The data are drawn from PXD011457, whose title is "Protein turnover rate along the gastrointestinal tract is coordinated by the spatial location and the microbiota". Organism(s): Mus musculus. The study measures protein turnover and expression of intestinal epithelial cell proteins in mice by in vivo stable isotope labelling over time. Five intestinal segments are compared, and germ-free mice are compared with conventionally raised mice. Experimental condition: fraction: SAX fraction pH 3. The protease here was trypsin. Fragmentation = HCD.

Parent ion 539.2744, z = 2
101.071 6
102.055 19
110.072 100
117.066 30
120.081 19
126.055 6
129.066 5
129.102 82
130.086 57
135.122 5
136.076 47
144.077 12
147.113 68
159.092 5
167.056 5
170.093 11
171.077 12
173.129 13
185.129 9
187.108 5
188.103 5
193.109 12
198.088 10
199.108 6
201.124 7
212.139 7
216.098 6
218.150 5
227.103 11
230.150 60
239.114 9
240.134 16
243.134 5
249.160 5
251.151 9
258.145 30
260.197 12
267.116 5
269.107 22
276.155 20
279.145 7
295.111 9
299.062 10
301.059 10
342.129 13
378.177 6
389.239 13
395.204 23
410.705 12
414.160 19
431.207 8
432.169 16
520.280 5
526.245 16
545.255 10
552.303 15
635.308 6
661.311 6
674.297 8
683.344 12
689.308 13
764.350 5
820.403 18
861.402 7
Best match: [Carbamidomethyl]-SLHMYLEK
Conf.: 75%
Ions assigned: 102.06 [immonium E], 110.07 [immonium H], 117.07 [a1], 129.10 [y1-H2O], 130.09 [y1-NH3], 136.08 [immonium Y], 147.11 [y1], 230.15 [a2], 240.13 [b2-H2O], 243.13 [int. LE], 251.15 [int. LH], 258.15 [b2], 267.12 [int. MY-CO], 269.11 [int. HM], 276.16 [y2], 295.11 [int. MY], 389.24 [y3], 395.20 [b3], 410.71 [y6^2+], 432.17 [int. HMY], 526.25 [b4], 545.26 [int. LHMY], 552.30 [y4], 661.31 [a5], 683.34 [y5], 689.31 [b5], 820.40 [y6]